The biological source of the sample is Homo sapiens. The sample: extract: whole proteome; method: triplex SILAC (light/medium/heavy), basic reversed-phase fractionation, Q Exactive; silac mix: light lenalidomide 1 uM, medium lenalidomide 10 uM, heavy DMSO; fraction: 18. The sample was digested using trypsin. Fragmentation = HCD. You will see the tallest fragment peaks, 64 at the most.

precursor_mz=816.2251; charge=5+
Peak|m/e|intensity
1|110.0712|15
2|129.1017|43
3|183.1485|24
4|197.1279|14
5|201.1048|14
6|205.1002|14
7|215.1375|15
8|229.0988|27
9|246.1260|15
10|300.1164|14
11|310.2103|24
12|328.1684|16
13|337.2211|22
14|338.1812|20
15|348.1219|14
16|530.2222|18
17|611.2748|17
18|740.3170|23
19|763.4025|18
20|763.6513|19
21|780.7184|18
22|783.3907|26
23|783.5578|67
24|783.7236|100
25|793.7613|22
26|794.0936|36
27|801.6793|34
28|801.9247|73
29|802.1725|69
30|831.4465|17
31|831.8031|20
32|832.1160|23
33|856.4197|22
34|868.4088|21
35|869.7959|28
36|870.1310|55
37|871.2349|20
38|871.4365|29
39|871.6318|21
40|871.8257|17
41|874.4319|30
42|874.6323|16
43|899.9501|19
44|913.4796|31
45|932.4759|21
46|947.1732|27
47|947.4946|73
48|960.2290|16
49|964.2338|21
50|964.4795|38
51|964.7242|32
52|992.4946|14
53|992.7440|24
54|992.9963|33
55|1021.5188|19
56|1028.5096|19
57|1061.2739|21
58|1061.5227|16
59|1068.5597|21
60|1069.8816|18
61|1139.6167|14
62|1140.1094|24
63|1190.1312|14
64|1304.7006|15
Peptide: LTLVC[Carbamidomethyl]ESAPGPITMDLTGDLEALKKETIVLKEGSEYR, probability 90%
PTMs: carbamidomethylation on C5 | Chemical formula: C178H298N44O60S2 | Calculated mass: 4076.1061 Da | Mass error: -4.2 ppm | Matched intensity: 33% | Protein match: Rho GDP-dissociation inhibitor 2 (ARHGDIB, P52566) | Residues: 72-108 | Taxon: Homo sapiens | Neutral mass: 4076.089 Da | Order not shown by the fragments: L1-T2, L3-A8, P9-G10, P11-I12, G18-L30, G33-E35, Y36-R37
Peaks accounted for: 197.1279 b2-H2O, 215.1375 b2, 310.2103 b3-H2O, 338.1812 y2, 348.1219 int. TMD, 611.2748 y5, 740.3170 y6, 793.7613 y21 3+, 794.0936 y21 3+ iso1, 831.4465 y22 3+, 856.4197 b8-H2O, 868.4088 y7, 869.7959 y23 3+, 870.1310 y23 3+ iso1, 874.4319 b8, 913.4796 y24 3+, 947.1732 y25 3+, 964.4795 y8-NH3, 1028.5096 b10, 1068.5597 y29 3+, 1139.6167 y20 2+, 1140.1094 y20 2+ iso1, 1190.1312 y21 2+